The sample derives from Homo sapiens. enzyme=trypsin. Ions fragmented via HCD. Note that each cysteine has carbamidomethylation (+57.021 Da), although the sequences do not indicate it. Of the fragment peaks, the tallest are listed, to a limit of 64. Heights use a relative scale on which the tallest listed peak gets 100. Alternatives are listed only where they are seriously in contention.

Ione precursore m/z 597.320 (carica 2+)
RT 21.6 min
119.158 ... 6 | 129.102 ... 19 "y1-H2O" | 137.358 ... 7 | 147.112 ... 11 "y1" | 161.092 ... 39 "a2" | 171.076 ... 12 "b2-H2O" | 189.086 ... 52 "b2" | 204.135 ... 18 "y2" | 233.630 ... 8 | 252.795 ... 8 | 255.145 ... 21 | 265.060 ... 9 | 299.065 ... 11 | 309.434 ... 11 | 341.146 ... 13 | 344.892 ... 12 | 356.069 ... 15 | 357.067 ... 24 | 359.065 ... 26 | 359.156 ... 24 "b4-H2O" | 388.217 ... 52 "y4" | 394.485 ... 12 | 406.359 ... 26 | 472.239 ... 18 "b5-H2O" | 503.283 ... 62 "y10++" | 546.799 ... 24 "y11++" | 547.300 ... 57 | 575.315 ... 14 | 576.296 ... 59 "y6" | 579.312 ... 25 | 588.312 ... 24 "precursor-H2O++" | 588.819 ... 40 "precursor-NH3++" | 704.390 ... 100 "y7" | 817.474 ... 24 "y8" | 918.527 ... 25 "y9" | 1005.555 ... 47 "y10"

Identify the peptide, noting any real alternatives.
TSSTIKSTPSGK (confidence 99%)

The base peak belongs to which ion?
The peak at m/z 704.390 is y7: the last 7 residues (KSTPSGK), charge 1+.

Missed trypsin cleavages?
1, located after K6.

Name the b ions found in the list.
b2.

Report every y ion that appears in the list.
y1, y2, y4, y6, y7, y8, y9, y10 and y11.